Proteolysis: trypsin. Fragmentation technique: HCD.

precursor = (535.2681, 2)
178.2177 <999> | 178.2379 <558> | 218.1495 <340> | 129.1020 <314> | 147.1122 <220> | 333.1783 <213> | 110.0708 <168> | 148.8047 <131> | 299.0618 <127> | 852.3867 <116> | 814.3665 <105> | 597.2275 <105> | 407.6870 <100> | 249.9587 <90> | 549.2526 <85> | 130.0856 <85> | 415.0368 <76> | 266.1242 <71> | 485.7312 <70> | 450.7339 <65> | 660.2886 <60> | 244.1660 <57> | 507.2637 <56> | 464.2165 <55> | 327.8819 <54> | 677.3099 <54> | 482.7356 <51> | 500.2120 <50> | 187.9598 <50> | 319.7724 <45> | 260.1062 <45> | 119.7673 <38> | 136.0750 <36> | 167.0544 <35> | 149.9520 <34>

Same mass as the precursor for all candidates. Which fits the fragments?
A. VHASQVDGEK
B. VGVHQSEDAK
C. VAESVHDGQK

Result: B, VGVHQSEDAK.

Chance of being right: 0.99
Peak annotations: 218.1495 y2 | 129.1020 a2 | 147.1122 y1 | 333.1783 y3 | 110.0708 immonium H | 852.3867 b8 | 814.3665 y7 | 407.6870 y7(2+) | 549.2526 y5 | 130.0856 y1-17 | 266.1242 y5-18(2+) | 485.7312 y9(2+) | 660.2886 y6-17 | 677.3099 y6